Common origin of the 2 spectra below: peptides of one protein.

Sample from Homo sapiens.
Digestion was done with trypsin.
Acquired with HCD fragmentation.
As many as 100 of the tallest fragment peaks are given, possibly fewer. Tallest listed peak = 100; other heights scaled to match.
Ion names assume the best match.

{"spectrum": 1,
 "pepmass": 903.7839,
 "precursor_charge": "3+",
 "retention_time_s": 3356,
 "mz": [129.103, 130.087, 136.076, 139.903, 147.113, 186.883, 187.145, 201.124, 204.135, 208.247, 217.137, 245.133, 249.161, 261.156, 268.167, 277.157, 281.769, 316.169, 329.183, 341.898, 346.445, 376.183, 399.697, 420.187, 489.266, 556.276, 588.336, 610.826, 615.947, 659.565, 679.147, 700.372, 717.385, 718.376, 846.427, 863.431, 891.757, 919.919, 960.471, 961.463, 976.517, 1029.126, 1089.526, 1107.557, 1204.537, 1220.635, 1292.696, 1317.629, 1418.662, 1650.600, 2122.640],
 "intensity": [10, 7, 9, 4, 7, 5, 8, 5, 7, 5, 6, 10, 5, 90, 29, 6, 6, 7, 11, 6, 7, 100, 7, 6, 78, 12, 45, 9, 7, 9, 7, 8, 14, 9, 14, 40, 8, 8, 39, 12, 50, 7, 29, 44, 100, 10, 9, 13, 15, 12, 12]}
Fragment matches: {"y1-H2O": 129.103, "y1-NH3": 130.087, "immonium Y": 136.076, "y1": 147.113, "y2": 204.135, "y5++": 245.133, "internal-YL-CO": 249.161, "y3": 261.156, "internal-YL": 277.157, "internal-MLA": 316.169, "b4": 329.183, "y4": 376.183, "y5": 489.266, "y6": 588.336, "b11++": 610.826, "b7": 700.372, "y7": 717.385, "y8": 846.427, "b8": 863.431, "y9": 960.471, "b9": 976.517, "y10": 1089.526, "b10": 1107.557, "y11": 1204.537, "b11": 1220.635, "y12": 1317.629, "y13": 1418.662}
Match: LGGTKQDYLMLATLDENEEVIDGGK
Estimated confidence: confident, 99%

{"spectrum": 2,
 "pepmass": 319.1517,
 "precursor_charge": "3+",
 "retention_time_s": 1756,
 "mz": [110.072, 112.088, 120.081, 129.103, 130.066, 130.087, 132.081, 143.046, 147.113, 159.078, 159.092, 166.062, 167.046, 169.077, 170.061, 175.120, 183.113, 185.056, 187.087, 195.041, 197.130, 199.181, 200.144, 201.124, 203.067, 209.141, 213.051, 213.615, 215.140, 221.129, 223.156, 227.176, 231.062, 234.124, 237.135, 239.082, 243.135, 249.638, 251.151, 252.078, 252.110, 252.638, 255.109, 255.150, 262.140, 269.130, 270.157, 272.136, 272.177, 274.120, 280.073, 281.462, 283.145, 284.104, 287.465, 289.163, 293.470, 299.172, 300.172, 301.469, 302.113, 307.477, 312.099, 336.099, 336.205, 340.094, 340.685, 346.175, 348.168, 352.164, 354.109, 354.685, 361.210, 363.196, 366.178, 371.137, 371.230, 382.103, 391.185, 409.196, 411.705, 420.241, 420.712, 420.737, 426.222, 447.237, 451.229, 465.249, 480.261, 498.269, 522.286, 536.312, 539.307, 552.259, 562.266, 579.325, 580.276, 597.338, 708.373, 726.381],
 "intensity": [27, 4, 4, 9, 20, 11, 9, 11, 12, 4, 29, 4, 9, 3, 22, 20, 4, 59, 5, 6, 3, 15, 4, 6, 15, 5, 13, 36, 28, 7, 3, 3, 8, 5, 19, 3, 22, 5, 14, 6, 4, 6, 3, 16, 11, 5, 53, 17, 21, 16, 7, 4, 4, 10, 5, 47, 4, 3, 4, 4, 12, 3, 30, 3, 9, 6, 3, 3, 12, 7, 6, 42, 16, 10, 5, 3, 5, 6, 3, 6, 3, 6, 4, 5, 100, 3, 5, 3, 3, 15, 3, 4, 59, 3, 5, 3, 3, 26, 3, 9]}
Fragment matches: {"immonium H": 110.072, "immonium R-NH3": 112.088, "immonium W": 159.092, "y1": 175.120, "a2": 203.067, "b2-H2O": 213.051, "y3++": 213.615, "internal-LH-CO": 223.156, "b2": 231.062, "internal-LH": 251.151, "internal-HN": 252.110, "y4++": 270.157, "y2-NH3": 272.136, "internal-WL-CO": 272.177, "internal-DW-CO": 274.120, "y2": 289.163, "internal-WL": 300.172, "internal-DW": 302.113, "y5-NH3++": 354.685, "y5++": 363.196, "y3-NH3": 409.196, "y6-H2O++": 411.705, "y6++": 420.712, "y3": 426.222, "y4-NH3": 522.286, "y4": 539.307, "internal-DWLH": 552.259}
Match: DDWLHNR
Estimated confidence: confident, 99%

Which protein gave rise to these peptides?
CCAAT/enhancer-binding protein zeta (CEBPZ, Q03701).

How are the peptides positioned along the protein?
LGGTKQDYLMLATLDENEEVIDGGK (48-72), DDWLHNR (1020-1026).

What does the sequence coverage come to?
The covered part amounts to 32 of 1054 residues (3%).